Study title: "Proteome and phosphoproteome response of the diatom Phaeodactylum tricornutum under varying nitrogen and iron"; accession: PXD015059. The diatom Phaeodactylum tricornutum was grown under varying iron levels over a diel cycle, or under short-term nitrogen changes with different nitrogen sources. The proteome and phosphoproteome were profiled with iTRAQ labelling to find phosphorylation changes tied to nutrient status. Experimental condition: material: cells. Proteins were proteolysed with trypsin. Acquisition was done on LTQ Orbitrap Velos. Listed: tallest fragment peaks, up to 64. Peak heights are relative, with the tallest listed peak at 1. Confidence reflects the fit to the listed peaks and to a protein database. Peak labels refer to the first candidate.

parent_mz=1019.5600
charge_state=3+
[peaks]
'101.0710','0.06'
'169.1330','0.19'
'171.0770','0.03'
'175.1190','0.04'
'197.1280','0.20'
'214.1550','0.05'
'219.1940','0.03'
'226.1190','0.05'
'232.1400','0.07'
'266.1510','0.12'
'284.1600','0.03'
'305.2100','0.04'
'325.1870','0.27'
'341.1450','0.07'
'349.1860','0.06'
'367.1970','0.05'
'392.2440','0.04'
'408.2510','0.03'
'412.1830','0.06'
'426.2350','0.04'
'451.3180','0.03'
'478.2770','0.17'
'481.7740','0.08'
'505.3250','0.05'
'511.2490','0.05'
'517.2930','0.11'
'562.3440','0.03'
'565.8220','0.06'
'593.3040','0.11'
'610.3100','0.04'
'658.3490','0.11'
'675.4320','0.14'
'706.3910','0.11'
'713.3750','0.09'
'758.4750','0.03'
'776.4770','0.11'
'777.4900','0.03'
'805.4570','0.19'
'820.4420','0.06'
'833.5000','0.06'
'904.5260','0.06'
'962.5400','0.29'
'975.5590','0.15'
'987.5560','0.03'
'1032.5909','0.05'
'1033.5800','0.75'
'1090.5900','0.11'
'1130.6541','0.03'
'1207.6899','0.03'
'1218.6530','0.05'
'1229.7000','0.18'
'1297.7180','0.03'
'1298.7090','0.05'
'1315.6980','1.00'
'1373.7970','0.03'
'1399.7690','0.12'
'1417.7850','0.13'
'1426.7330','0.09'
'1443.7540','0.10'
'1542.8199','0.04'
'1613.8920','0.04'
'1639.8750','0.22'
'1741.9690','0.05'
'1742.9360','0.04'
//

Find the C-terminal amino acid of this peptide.
R (arginine).

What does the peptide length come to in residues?
27 residues long.

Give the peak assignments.
175.12  y1 +R
232.14  y2 +G
478.28  y4 +FV
593.30  y5 +D
706.39  y6 +I
805.46  y7 +V
904.53  y8 +V
975.56  y9 +A
1090.59  y10 +D
1218.65  y11 +Q
1315.70  y12 +P
658.35  y12^2
1443.75  y13 +Q
1542.82  y14 +V
1639.88  y15 +P
820.44  y15^2
392.24  b1 +(itraq8)-S
505.33  b2 +L
562.34  b3 +G
675.43  b4 +L
776.48  b5 +T
833.50  b6 +G
962.54  b7 +E
1033.58  b8 +A
1229.70  b10 +PV
1417.79  b12 +ST
1613.89  b14 +PV
1741.97  b15 +Q
1426.73  y13-17
713.38  y13-18^2
758.48  b5-18
1298.71  b11-18
1399.77  b12-18
169.13  internal-PV-28
197.13  internal-PV
226.12  internal-QP
266.15  internal-PVS-18
284.16  internal-PVS
325.19  internal-PVQ
341.15  internal-PQD
412.18  internal-PQDA
426.24  internal-TPVQ
511.25  internal-PQDAV
101.07  immonium Q
305.21  cleaved tag

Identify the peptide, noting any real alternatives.
1. (itraq8)-SLGLTGEAPVSTPVQPQDAVVIDFVGR (very high)

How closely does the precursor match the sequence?
By calculation the m/z is 1019.5572, which means an error of +2.8 ppm.

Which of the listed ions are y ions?
y1, y2, y4, y5, y6, y7, y8, y9, y10, y11, y12, y13, y14 and y15.

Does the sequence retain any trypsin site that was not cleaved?
No missed sites.